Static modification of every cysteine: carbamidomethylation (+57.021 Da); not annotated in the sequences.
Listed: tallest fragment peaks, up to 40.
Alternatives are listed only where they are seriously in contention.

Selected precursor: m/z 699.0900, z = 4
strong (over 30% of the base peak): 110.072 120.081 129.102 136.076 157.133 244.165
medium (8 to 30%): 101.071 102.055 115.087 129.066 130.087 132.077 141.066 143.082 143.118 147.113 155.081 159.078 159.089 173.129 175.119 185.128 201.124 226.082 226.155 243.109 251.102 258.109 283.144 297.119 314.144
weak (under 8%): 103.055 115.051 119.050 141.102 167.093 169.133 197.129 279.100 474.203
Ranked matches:
  LANQAADYFGDAFKQCQYKDTLPK selected as M+1 | 60%
Precursor neutral mass: 2792.331 Da (M+1 peak)
Labelled peaks:
101.07,immonium Q
115.09,internal AA-CO
120.08,immonium F
129.10,y1-H2O
130.09,y1-NH3
136.08,immonium Y
143.08,internal AA
147.11,y1
157.13,a2
185.13,b2
226.16,y2-H2O
243.11,internal NQ
244.17,y2
251.10,internal DY-CO
258.11,internal AAD
279.10,internal DY
314.14,internal ANQ

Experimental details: The sample is from Homo sapiens. Experimental condition: strain: HUVEC (primary human umbilical vein endothelial cells); material: endothelial cells; extract: cytoplasmic protein fraction; treatment: untreated control; method: Q Exactive, data-dependent acquisition, label-free. Digestion enzyme: trypsin. The peptide ions were fragmented by HCD.